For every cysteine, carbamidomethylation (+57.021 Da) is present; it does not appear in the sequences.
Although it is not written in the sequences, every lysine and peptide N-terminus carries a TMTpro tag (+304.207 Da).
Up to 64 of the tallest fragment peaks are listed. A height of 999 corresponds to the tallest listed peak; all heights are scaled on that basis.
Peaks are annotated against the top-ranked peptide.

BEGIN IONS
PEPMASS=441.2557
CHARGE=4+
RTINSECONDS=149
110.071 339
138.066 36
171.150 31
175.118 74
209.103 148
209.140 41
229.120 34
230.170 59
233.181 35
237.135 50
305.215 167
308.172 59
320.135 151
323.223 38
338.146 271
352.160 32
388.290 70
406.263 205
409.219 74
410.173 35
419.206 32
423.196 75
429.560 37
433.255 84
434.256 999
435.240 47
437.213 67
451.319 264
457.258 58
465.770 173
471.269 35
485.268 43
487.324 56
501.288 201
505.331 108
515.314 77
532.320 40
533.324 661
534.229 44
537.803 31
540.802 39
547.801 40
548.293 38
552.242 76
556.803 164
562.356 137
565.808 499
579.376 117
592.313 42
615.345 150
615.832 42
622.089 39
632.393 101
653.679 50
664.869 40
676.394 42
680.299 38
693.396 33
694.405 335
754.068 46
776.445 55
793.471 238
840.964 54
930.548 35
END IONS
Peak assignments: 451.319 y1, 579.376 y2, 694.405 y3, 793.471 y4, 465.770 y5++, 501.288 y6++, 565.808 y7++, 615.345 y8++, 434.256 b1, 533.324 b2, 632.393 b3, 485.268 b6++, 592.313 b8++, 562.356 y2-NH3, 676.394 y3-H2O, 776.445 y4-NH3, 457.258 y5-NH3++, 556.803 y7-H2O++, 515.314 b2-H2O, 406.263 a1, 505.331 a2, 209.103 internal-AH, 209.140 internal-HV-CO, 229.120 internal-VE, 237.135 internal-HV, 308.172 internal-AHV, 320.135 internal-EAH-H2O, 338.146 internal-EAH, 352.160 internal-HVD, 423.196 internal-AHVD, 437.213 internal-VEAH, 110.071 immonium H, 305.215 whole tag
Top candidate: EVVEAHVDQK
How sure: 99%
Modifications: only the fixed ones; Formula: C65[13C]14H130N16[15N]4O24; Precursor error: +1.1 ppm; Backbone bonds with an ion: 9 of 9; Measured neutral mass: 1760.994 Da

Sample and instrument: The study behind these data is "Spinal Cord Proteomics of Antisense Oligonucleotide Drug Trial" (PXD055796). Derived from Homo sapiens. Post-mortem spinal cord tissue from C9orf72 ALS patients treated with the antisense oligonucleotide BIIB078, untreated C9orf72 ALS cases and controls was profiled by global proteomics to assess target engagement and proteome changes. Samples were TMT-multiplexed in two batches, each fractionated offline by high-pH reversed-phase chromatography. Sample details: run type: fraction series; material: spinal cord tissue; extract: high-pH reversed-phase peptide fraction; fraction: 54. Cleavage enzyme: trypsin. Spectra were recorded on Orbitrap Astral using HCD fragmentation.